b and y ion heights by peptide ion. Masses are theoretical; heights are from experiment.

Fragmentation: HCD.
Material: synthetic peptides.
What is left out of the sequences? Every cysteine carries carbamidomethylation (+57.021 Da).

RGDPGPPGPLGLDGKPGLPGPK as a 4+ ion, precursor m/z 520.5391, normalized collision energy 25
147.113	37	y1
213.608	11	b4++
242.119	17	b5++
290.646	80	b6++
329.157	88	b3
333.203	31	y7++
398.240	40	y4
425.761	17	y9++
449.266	46	y14+++
472.253	15	b15+++
483.231	860	b5
532.975	278	y17+++
568.327	73	y12++
580.284	15	b6
624.869	18	y13++
665.398	77	y7
673.396	136	y14++
701.906	111	y15++
734.358	44	b8
750.433	999	y16++
798.959	28	y17++
850.515	26	y9
965.541	23	y10

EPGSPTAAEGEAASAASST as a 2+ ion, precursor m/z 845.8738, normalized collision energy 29
120.066	155	y1
207.098	360	y2
227.103	47	b2
294.130	161	y3
365.167	95	y4
371.156	170	b4
436.204	72	y5
523.236	139	y6
569.257	73	b6
640.294	190	b7
711.331	433	b8
840.373	396	b9
851.374	54	y10
897.395	244	b10
980.417	52	y11
1026.438	999	b11
1097.475	632	b12
1168.512	509	b13
1255.544	163	b14
1320.591	69	y15
1326.581	220	b15
1397.618	229	b16
1484.650	88	b17

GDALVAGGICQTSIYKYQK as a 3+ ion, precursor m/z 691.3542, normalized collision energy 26
147.113	47	y1
173.056	13	b2
244.093	292	b3
275.171	16	y2
357.177	175	b4
438.235	54	y3
456.245	98	b5
527.282	57	b6
659.827	61	y10++
729.393	21	y5
744.879	85	y12++
773.390	425	y13++
808.909	999	y14++
858.443	650	y15++
914.985	109	y16++
929.509	21	y7
950.503	21	y17++
1158.615	14	y9
1318.646	17	y10